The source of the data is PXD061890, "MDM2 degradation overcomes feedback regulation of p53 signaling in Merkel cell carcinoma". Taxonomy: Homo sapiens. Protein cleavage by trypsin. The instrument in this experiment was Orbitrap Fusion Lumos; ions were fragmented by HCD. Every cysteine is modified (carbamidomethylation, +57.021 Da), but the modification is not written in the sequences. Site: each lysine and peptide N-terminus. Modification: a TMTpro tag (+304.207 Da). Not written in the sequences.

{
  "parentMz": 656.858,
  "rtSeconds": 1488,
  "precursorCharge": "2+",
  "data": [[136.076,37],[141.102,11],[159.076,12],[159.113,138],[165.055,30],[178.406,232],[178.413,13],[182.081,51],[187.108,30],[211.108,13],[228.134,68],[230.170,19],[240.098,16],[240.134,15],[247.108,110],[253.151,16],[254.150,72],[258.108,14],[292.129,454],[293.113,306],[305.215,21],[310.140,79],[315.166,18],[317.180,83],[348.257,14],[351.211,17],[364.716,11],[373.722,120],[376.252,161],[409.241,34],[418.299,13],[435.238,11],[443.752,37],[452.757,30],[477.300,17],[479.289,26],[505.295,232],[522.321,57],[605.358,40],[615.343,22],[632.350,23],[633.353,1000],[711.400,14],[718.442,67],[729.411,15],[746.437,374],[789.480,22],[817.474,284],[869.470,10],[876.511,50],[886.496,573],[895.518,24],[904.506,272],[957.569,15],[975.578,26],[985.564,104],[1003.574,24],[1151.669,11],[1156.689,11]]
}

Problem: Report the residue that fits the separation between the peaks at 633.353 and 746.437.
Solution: The gap is 113.084, which matches leucine or isoleucine (L/I), residue mass 113.084.

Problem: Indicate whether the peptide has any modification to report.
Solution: Modifications to report: none.

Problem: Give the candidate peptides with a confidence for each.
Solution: AEQLASVQY
Reliability: near certain

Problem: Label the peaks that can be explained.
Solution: b3+ at 633.35 | b6-H2O+ at 886.50 | y2-H2O+ at 292.13 | b4+ at 746.44 | y2-NH3+ at 293.11 | b5+ at 817.47 | b6+ at 904.51 | b2+ at 505.30 | b1+ at 376.25 | int SV-CO at 159.11 | b7-H2O+ at 985.56 | y2+ at 310.14 | int VQ at 228.13 | a4+ at 718.44 | y1+ at 182.08 | a6+ at 876.51 | a3+ at 605.36 | Y immonium at 136.08 | int SV at 187.11 | a7+ at 975.58 | b7+ at 1003.57 | a5+ at 789.48 | b3-H2O+ at 615.34 | cleaved tag at 305.22 | int SVQ at 315.17 | a2+ at 477.30 | int EQ-H2O at 240.10 | b4-NH3+ at 729.41 | int EQ at 258.11 | a1+ at 348.26 | int AS at 159.08

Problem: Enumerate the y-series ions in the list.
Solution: y1 and y2.

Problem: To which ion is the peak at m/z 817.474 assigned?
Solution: The ion at m/z 817.474 is b5+, corresponding to the first 5 residues (AEQLA), charge 1+.

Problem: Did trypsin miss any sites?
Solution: No, none.